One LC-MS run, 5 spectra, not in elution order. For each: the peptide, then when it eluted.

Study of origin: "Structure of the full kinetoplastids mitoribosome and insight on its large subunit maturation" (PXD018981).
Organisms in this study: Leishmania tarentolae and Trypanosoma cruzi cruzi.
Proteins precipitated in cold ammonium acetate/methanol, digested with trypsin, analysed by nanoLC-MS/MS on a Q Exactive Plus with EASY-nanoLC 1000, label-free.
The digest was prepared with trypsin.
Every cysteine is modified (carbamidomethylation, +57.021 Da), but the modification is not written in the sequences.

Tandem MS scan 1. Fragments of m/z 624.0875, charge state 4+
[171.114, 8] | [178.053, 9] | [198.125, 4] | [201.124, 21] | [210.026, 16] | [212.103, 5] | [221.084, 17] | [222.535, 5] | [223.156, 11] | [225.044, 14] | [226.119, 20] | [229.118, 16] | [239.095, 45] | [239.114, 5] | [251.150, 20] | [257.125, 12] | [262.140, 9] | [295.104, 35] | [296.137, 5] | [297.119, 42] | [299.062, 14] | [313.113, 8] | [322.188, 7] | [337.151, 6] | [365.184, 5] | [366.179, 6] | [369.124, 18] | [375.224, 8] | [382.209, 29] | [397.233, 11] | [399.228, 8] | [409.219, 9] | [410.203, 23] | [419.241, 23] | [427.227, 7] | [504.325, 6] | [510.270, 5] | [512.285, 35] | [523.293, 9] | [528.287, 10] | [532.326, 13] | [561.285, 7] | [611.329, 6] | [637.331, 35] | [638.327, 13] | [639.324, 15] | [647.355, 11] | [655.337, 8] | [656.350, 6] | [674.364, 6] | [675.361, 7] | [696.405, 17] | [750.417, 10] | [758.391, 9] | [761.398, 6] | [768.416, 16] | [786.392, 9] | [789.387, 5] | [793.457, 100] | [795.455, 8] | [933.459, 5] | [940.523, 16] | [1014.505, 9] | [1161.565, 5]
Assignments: 171.114: int. GL, 198.125: int. QP-28, 201.124: int. LD-28, 223.156: int. IH-28, 226.119: int. QP, 229.118: int. LD, 239.114: b2-18, 251.150: int. IH, 257.125: b2, 262.140: y2, 296.137: b3-18, 297.119: b3-17, 322.188: int. AIH, 366.179: int. HID, 375.224: y3, 397.233: y7^2, 409.219: b4-18, 410.203: b4-17, 419.241: int. PAIH, 427.227: b4, 512.285: y4, 523.293: b5-17, 532.326: int. PAIHI, 637.331: b6-18, 647.355: y11^2, 655.337: b6, 696.405: y6, 750.417: b7-18, 768.416: b7, 793.457: y7, 940.523: y8
Peptide: QQGLLDLFERQPQFPAIHIDK (confidence 99%)
Retention time: 133.3 min

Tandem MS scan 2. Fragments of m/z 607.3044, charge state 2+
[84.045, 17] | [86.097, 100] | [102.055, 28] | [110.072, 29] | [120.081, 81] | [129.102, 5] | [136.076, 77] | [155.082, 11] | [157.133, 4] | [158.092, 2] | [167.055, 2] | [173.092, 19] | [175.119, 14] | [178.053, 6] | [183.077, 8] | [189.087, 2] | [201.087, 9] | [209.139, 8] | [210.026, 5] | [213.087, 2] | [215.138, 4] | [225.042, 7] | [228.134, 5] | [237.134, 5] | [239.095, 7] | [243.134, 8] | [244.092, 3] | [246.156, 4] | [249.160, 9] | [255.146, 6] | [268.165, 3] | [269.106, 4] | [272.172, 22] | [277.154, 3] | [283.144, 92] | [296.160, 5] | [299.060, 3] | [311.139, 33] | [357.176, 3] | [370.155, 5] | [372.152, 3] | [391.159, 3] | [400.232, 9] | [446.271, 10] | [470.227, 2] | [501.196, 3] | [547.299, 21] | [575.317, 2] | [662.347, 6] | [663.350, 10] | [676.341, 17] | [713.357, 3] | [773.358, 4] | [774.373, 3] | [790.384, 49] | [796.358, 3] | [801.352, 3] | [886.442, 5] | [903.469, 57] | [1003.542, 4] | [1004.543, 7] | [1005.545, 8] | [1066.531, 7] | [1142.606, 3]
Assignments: 84.045: immonium E-18, 86.097: immonium L/I, 102.055: immonium E, 120.081: immonium F, 136.076: immonium Y, 158.092: y1-17, 175.119: y1, 228.134: int. LN, 244.092: int. NE, 249.160: int. YL-28, 255.146: y2-17, 272.172: y2, 277.154: int. YL, 283.144: a2, 311.139: b2, 357.176: int. LNE, 391.159: int. NEF, 400.232: y3, 547.299: y4, 676.341: y5, 773.358: y6-17, 790.384: y6, 886.442: y7-17, 903.469: y7, 1066.531: y8
Peptide: FYLNEFQPR (confidence 99%)
Retention time: 107.8 min

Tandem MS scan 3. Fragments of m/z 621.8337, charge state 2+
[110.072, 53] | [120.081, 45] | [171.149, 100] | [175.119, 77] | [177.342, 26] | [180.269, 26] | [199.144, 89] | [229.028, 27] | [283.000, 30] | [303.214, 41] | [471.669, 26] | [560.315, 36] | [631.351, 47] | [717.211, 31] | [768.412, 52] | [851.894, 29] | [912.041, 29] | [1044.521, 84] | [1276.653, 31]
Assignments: 110.072: immonium H, 120.081: immonium F, 171.149: a2, 175.119: y1, 199.144: b2, 303.214: y2, 560.315: y4, 631.351: y5, 768.412: y6, 1044.521: y8
Peptide: VVFEHAQEKR (confidence 99%)
Retention time: 29.0 min

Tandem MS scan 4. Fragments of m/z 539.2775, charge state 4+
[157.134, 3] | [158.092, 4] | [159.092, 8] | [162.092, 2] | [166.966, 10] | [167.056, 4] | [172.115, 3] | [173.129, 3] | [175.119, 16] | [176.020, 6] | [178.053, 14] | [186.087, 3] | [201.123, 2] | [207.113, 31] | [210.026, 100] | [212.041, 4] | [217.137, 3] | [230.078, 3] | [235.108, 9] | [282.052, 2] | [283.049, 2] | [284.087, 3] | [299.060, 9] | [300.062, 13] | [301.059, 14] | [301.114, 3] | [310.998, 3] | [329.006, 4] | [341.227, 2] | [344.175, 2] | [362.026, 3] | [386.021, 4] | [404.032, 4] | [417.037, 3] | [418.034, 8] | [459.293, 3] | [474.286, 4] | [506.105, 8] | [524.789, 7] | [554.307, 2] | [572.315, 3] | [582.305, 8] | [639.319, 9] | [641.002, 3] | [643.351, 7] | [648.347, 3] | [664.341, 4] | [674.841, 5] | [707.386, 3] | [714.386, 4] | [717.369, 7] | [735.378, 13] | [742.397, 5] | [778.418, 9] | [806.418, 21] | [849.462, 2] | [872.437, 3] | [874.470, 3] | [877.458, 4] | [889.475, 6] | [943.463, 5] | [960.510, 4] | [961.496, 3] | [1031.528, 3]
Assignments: 158.092: y1-17, 159.092: immonium W, 175.119: y1, 207.113: a2, 235.108: b2, 301.114: int. AND, 341.227: int. ALR, 344.175: y2-17, 474.286: y3, 524.789: y8^2, 582.305: y9^2, 639.319: y10^2, 648.347: b6, 664.341: y18^3, 674.841: y11^2, 707.386: a7, 717.369: b7-18, 735.378: b7, 742.397: y5-17, 778.418: a8, 806.418: b8, 849.462: a9, 877.458: b9, 889.475: y6-17, 960.510: y17^2, 1031.528: y8-17
Peptide: YALRGSSAANDAAFRELWR (confidence 99%)
Retention time: 110.5 min

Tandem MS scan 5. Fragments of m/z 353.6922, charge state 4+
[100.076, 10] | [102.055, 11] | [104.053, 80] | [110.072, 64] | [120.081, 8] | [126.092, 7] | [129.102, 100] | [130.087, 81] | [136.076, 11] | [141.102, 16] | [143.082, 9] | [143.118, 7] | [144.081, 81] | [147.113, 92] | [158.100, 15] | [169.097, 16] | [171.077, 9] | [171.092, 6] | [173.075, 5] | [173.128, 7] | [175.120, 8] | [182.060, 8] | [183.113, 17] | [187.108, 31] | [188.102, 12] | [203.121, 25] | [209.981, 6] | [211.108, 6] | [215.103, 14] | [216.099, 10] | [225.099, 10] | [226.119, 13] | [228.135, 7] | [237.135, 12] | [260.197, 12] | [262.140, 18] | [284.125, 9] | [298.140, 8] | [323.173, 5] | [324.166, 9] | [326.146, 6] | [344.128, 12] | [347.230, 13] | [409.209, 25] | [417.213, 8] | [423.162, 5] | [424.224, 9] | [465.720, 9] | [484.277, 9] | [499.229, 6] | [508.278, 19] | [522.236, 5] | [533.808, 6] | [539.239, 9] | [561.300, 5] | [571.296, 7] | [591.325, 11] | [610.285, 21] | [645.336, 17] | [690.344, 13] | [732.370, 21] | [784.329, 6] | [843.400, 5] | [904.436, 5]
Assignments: 104.053: immonium M, 110.072: immonium H, 129.102: y1-18, 130.087: y1-17, 147.113: y1, 203.121: a2, 260.197: y2, 347.230: y3, 484.277: y8^2, 533.808: y9^2, 591.325: y10^2
Peptide: MVDVHNRNVSIK (confidence 99%)
Another precursor seems to contribute: LNTSHVFDK, charge 3, m/z 354.19; its peaks: 228.135: b2, 262.140: y2, 409.209: y3, 508.278: y4, 645.336: y5, 732.370: y6
Retention time: 47.3 min